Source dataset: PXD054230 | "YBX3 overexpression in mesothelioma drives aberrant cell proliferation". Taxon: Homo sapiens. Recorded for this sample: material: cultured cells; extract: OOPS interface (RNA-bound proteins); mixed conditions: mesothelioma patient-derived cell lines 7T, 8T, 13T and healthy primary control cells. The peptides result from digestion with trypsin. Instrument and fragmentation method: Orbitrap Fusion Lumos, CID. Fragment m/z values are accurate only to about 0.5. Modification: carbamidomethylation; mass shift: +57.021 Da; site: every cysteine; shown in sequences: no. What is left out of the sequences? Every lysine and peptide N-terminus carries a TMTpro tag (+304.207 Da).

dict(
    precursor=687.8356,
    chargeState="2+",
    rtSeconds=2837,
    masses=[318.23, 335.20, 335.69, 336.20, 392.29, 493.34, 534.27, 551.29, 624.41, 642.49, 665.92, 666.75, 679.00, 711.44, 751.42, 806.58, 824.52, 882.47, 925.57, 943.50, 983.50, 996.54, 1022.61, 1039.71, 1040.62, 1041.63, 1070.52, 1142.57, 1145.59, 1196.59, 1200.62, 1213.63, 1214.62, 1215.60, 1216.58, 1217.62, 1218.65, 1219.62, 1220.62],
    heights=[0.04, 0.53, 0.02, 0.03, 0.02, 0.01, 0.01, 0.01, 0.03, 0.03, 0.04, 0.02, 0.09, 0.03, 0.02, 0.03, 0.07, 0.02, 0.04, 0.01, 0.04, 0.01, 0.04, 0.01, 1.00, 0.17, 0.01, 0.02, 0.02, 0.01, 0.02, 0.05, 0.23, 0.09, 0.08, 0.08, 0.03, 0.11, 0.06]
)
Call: STMSITDCR
P(correct): 0.99
PTMs: only the fixed ones | Calculated mass: 1373.6604 Da | Precursor error: -2.7 ppm | Share of listed intensity explained: 68% | Bonds covered: 8 of 8 | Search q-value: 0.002 | Species: Bos taurus | Observed mass: 1373.657 Da | Cleavage: one end was not made by the enzyme
Peak assignments:
- y2, 335.20
- y8, 983.50
- b1, 392.29
- b2, 493.34
- b3, 624.41
- b4, 711.44
- b5, 824.52
- b6, 925.57
- b7, 1040.62
- b8, 1200.62
- y2-17, 318.23
- b5-18, 806.58
- b7-18, 1022.61
- precursor-18(2+), 679.00
- b7 isotope, 1041.63